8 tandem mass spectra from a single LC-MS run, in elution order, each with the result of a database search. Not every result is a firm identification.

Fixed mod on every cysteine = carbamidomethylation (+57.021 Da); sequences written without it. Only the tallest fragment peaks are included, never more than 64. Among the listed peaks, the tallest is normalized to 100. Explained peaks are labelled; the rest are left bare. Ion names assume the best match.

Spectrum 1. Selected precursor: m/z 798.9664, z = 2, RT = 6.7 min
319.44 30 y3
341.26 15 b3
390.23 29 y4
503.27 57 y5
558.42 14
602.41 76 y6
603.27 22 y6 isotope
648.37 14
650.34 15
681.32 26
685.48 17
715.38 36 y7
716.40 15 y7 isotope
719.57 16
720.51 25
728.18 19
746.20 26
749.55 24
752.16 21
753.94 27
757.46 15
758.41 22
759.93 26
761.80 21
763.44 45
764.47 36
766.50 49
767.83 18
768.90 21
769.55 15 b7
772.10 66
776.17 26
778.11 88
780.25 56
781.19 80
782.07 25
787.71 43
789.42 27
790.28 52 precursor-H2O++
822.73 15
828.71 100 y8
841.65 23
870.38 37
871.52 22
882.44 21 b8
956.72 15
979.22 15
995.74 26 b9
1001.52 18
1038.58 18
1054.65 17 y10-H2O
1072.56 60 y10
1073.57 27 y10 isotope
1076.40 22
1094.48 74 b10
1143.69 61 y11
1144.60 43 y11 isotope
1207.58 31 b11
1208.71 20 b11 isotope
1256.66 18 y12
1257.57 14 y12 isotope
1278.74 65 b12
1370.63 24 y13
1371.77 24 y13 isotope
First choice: ILNIADEIIVLAN[+0.9840]GK - probable, 90%
Mods: deamidation on N13
Theoretical neutral mass: 1595.9134 Da
Bonds covered: 10 of 14
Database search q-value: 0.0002
Precursor neutral mass: 1595.918 Da
Residues the ladder does not order: D6-E7, N13-K15

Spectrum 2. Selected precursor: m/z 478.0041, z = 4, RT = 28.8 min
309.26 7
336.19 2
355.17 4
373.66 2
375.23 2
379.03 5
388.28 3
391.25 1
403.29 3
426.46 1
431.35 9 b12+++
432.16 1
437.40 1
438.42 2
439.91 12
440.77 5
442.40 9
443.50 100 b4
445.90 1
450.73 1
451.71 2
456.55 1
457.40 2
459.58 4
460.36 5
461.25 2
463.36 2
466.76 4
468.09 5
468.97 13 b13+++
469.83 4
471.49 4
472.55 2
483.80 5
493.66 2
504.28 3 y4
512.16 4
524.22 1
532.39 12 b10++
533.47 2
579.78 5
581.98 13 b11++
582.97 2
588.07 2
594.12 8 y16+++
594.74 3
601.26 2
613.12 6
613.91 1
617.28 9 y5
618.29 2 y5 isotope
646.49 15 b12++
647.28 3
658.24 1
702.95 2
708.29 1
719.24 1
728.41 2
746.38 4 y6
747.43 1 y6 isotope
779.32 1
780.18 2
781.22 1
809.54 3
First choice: KAGWDTHGLPVEIEVEK picked at isotope +1 - secure, 99%
Mods: none
Theoretical neutral mass: 1906.9789 Da
Bonds covered: 6 of 16
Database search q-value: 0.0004
Precursor neutral mass: 1907.987 Da (M+1 peak)
Residues the ladder does not order: A2-W4, D5-P10, E14-K17

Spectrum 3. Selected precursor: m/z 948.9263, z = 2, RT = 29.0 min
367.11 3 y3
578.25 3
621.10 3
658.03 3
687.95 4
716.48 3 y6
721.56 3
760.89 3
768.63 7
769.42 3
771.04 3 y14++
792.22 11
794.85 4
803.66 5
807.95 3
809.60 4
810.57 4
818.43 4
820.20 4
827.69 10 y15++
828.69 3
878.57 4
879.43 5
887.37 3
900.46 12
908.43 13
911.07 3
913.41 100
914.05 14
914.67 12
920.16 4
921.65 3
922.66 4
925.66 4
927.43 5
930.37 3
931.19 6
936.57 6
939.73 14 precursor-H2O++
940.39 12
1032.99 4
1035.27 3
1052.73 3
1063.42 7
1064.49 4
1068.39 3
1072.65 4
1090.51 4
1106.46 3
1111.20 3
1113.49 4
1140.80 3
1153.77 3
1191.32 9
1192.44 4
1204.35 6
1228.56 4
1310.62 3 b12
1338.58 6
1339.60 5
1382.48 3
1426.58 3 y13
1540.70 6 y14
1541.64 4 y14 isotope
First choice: QDLNSFGAYGQQ[+0.9840]GYGYK - uncertain, 45% or QDLN[+0.9840]SFGAYGQQGYGYK - outside chance, 15% or QDLNSFGAYGQ[+0.9840]QGYGYK - outside chance, 10%
These differ only in where the modification sits.
Precursor neutral mass: 1895.838 Da

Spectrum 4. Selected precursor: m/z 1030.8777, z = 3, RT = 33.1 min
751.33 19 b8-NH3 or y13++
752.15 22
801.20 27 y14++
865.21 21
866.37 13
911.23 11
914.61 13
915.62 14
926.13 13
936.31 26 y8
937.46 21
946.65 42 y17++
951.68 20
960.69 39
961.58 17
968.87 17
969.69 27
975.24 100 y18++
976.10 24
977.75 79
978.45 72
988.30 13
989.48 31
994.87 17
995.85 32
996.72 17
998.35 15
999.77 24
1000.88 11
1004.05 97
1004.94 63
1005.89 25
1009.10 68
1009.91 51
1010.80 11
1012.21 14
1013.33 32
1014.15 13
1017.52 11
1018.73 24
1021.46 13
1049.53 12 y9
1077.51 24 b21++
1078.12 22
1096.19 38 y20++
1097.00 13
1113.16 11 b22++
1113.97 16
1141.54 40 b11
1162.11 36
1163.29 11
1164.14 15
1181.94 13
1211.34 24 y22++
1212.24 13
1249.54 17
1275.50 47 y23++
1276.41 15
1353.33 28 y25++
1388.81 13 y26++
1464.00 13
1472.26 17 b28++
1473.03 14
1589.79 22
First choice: ALEAGVQVMIEGPGHVPLNQIATTM[+15.9949]QLQK picked at isotope +1 - probable, 95%
Mods: oxidation on M25
Theoretical neutral mass: 3088.6049 Da
Bonds covered: 12 of 28
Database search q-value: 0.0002
Precursor neutral mass: 3089.611 Da (M+1 peak)
Residues the ladder does not order: A1-E3, G5-V6, V8-M9, I10-E11, P13-H15, V16-Q20, T23-Q28

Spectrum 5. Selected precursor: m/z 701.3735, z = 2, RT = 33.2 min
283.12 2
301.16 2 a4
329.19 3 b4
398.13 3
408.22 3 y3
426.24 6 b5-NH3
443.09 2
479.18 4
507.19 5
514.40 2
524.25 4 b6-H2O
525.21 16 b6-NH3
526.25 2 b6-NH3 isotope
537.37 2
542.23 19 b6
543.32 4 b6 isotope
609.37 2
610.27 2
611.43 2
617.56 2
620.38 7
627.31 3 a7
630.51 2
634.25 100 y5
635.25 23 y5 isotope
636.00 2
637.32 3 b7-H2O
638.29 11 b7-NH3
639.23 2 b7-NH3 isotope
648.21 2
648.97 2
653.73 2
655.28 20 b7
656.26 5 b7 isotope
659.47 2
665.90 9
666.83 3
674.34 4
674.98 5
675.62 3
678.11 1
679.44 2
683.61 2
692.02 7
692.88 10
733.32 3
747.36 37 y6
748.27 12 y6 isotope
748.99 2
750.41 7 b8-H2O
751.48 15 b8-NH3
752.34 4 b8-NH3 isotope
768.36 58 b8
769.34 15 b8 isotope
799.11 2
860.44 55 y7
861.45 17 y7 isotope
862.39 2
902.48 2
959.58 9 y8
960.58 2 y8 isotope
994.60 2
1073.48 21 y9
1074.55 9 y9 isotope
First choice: N[+0.9840]GGVNVIIPENFK - probable, 95%
Mods: deamidation on N1
Theoretical neutral mass: 1400.7300 Da
Bonds covered: 6 of 12
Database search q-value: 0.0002
Precursor neutral mass: 1400.732 Da
Residues the ladder does not order: N1-V4, P9-E10, N11-K13

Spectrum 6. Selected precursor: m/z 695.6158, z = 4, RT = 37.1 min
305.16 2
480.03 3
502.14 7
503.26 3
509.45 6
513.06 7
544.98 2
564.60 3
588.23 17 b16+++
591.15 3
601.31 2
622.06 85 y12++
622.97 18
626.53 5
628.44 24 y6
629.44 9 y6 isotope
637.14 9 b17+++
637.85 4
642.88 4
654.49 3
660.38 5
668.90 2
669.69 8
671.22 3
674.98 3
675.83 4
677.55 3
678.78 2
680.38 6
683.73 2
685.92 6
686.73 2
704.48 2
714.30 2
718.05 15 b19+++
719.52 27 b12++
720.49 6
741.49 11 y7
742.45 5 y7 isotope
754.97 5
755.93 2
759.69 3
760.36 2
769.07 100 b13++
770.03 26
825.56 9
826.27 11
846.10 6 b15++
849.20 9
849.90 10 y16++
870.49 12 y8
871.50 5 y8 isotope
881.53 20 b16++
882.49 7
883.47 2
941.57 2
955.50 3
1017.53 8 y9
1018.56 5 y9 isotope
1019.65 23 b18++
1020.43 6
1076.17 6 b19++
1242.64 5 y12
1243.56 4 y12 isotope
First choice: HEVKDEDIDVAWVPGAFEIPLIASK picked at isotope +1 - probable, 90%
Mods: none
Theoretical neutral mass: 2777.4276 Da
Bonds covered: 8 of 24
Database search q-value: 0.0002
Precursor neutral mass: 2778.434 Da (M+1 peak)
Residues the ladder does not order: H1-D9, V10-W12, P14-G15, P20-K25

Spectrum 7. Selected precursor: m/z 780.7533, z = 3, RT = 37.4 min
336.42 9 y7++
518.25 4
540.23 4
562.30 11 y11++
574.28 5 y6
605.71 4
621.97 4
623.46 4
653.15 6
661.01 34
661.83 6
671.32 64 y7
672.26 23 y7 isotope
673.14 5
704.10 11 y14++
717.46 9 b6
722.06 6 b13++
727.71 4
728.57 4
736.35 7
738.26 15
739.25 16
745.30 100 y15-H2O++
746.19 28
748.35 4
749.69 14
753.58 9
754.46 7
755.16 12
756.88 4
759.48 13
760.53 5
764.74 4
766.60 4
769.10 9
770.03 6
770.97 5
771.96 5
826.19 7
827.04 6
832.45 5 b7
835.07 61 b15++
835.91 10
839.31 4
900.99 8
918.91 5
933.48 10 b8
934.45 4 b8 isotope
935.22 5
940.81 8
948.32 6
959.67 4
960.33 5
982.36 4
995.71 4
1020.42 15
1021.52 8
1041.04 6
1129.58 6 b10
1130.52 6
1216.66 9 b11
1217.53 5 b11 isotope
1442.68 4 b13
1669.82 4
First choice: ILYDVLDTPVSPELLPPDASGK picked at isotope +1 - probable, 90%
Mods: none
Theoretical neutral mass: 2338.2308 Da
Bonds covered: 8 of 21
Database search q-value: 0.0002
Precursor neutral mass: 2339.238 Da (M+1 peak)
Residues the ladder does not order: I1-L6, P9-V10, P12-E13, P17-K22

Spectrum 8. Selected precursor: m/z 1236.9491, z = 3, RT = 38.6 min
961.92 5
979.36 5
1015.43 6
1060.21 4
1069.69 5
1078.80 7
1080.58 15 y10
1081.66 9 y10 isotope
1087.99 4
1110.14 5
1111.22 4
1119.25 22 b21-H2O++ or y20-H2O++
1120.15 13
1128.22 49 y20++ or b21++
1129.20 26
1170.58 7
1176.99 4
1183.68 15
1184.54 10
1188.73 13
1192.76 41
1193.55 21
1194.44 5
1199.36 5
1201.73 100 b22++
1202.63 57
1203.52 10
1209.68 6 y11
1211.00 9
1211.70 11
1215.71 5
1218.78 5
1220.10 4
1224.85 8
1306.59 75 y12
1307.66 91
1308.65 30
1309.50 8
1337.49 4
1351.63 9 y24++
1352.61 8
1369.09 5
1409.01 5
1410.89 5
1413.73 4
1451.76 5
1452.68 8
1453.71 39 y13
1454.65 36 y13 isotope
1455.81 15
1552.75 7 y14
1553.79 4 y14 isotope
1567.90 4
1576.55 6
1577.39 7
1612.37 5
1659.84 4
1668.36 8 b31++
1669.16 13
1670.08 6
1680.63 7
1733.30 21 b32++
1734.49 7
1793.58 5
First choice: DTTTGDTLSDPDHPIILESM[+15.9949]VFPEPVIDVAIEPK picked at isotope +1 - probable, 85%
Mods: oxidation on M20
Theoretical neutral mass: 3706.8175 Da
Bonds covered: 8 of 33
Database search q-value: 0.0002
Precursor neutral mass: 3707.825 Da (M+1 peak)
Residues the ladder does not order: D1-D10, P11-M20, P25-I31, P33-K34

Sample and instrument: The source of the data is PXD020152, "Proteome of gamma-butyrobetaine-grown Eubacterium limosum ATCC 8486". The sample analysed here came from Eubacterium limosum. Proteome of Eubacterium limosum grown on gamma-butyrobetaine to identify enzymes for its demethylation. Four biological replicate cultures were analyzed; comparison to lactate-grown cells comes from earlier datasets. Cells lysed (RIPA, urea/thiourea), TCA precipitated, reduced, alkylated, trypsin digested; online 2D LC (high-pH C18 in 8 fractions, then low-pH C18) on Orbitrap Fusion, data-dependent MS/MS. Recorded for this sample: strain: ATCC 8486; genome: CP019962.1; material: cells; treatment: gamma-butyrobetaine as growth substrate; dose: 50 mM; medium: defined anaerobic low salt medium. Proteolysis was carried out with trypsin. MS instrument: Orbitrap Fusion. Fragment m/z values are accurate only to about 0.5.